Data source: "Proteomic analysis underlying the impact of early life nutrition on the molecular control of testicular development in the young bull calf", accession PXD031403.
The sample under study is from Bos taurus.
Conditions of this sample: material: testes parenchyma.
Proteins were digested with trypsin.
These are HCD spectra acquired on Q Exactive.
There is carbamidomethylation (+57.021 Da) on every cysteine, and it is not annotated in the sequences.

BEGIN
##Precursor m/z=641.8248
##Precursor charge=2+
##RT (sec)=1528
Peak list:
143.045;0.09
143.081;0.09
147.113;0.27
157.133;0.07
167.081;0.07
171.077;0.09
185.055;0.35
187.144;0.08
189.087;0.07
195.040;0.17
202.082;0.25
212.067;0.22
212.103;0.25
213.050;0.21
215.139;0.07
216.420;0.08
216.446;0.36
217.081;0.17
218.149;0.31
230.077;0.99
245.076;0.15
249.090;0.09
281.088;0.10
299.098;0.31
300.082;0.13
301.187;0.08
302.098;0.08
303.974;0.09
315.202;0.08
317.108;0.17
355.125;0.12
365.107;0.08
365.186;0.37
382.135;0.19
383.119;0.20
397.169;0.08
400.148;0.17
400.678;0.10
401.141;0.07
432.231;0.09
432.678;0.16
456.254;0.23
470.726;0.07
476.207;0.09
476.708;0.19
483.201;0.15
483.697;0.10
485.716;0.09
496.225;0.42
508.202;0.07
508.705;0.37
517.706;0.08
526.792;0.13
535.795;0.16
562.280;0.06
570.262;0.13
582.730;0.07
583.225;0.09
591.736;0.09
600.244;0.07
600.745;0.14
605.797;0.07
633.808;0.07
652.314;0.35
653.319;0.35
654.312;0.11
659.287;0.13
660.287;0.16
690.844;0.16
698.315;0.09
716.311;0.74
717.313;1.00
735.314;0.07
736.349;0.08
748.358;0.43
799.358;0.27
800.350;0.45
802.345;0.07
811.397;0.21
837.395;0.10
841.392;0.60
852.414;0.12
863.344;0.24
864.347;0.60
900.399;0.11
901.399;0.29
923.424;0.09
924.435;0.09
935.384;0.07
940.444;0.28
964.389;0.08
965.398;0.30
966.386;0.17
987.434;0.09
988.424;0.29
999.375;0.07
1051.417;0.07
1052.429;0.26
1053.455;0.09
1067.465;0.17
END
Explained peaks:
mz,ion
147.113,y(1) +K
570.262,y(5)
698.315,y(6) +Q
811.397,y(7) +L
940.444,y(8) +E
470.726,y(8)^2
923.424,y(8)-NH3
212.103,b(3)-H2O
924.435,y(8)-NH3 iso1
Match: GTAIELQGHNDK
Estimated probability: 0.90
Elemental formula: C53H87N17O20
Monoisotopic mass: 1281.6313 Da
Error: +2.9 ppm
Intensity explained: 8%
Cleavages seen: 5 of 11
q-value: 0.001
Source protein: WD repeat and FYVE domain containing 2 (WDFY2, F6Q6E3)
Protein positions: 239-250
Precursor neutral mass: 1281.635 Da
Looks chimeric with: DNSTM(+15.99)GYMM(+15.99)AK/2 at m/z 640.75, with y(2) 218.149, b(2) 230.077, b(3) 317.108, y(3) 365.186, y(4) 496.225, y(5) 659.287, y(6) 716.311, y(7) 863.344, y(8) 964.389, y(9) 1051.417